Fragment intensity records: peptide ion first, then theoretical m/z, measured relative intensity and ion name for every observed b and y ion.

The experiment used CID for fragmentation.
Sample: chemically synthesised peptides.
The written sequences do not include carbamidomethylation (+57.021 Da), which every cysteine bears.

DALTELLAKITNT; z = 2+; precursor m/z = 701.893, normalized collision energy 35
234.108 62 y2
300.155 55 b3
324.190 10 y6^2
335.156 96 y3
401.203 69 b4
437.274 24 y8^2
448.240 261 y4
478.277 22 b9^2
530.246 48 b5
534.819 81 b10^2
552.319 43 y10^2
576.335 530 y5
585.342 259 b11^2
608.861 62 y11^2
642.364 999 b12^2
643.330 681 b6
644.380 190 y12^2
647.372 461 y6
756.414 322 b7
760.456 187 y7
827.451 577 b8
873.540 139 y8
955.546 269 b9
1002.583 53 y9
1068.630 451 b10
1103.631 38 y10
1169.678 373 b11
1216.715 1 y11
1283.721 20 b12
1287.752 9 y12

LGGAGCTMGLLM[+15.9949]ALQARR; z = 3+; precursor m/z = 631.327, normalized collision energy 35
228.134 46 b3
265.662 4 y4^2
299.171 38 b4
322.204 5 y5^2
331.220 4 y2
356.193 19 b5
402.257 11 y3
431.240 12 y7^2
487.782 26 y8^2
516.224 29 b6
530.316 20 y4
544.324 34 y9^2
572.835 184 y10^2
617.271 31 b7
638.355 76 y11^2
643.400 7 y5
688.879 189 y12^2
714.437 37 y6
748.312 11 b8
768.894 278 y13^2
797.405 999 y14^2
805.333 7 b9
832.923 191 y15^2
859.431 50 b17^2
861.434 429 y16^2
861.472 429 y7
889.945 627 y17^2
918.417 6 b10
974.556 3 y8
1031.501 3 b11
1087.641 1 y9
1144.662 1 y10
1178.537 1 b12
1249.574 1 b13
1362.658 1 b14
1490.716 1 b15

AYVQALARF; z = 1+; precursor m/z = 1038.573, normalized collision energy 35
322.187 53 y2
334.176 57 b3
393.224 37 y3
462.235 99 b4
506.309 80 y4
533.272 270 b5
577.346 125 y5
646.356 261 b6
705.404 53 y6
717.393 154 b7
804.473 99 y7
873.494 999 b8
967.536 26 y8

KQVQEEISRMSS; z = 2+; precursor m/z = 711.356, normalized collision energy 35
257.161 61 b2
324.122 16 y3
356.229 113 b3
405.195 15 y7^2
428.232 6 b7^2
480.223 147 y4
484.288 39 b4
549.799 359 b9^2
567.255 418 y5
583.280 30 y10^2
613.330 87 b5
615.319 309 b10^2
647.309 65 y11^2
658.835 999 b11^2
680.340 448 y6
742.373 90 b6
809.382 361 y7
855.457 162 b7
938.425 450 y8
942.489 77 b8
1066.483 559 y9
1098.590 45 b9
1165.552 878 y10
1229.631 16 b10
1293.610 459 y11
1316.663 1 b11

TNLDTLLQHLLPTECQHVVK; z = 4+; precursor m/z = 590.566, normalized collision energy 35
173.128 1 y3^2
204.127 1 y5^3
216.098 107 b2
241.658 2 y4^2
246.181 6 y2
257.471 7 y6^3
300.485 5 y7^3
329.182 35 b3
334.168 1 y8^3
345.250 10 y3
366.518 4 y9^3
385.703 11 y6^2
404.213 3 y10^3
441.908 4 y11^3
444.209 17 b4
450.224 10 y7^2
482.309 15 y4
487.594 32 y12^3
500.748 8 y8^2
518.775 14 b9^2
530.280 14 y13^3
545.257 12 b5
549.274 273 y9^2
575.317 47 b10^2
605.816 137 y10^2
610.367 10 y5
631.859 21 b11^2
658.341 12 b6
662.358 27 y11^2
672.339 91 b17^3
677.695 517 y17^3
705.362 7 b18^3
715.389 999 y18^3
730.888 45 y12^2
730.909 45 b13^2
753.404 94 y19^3
770.398 20 y6
771.425 12 b7
794.917 28 y13^2
795.430 28 b14^2
851.459 44 y14^2
875.446 1 b15^2
899.440 11 y7
899.483 11 b8
939.475 1 b16^2
958.525 17 y16^2
1000.488 11 y8
1008.004 3 b17^2
1016.038 3 y17^2
1036.542 1 b9
1072.580 1 y18^2
1097.541 38 y9
1149.626 2 b10
1210.625 1 y10
1262.710 4 b11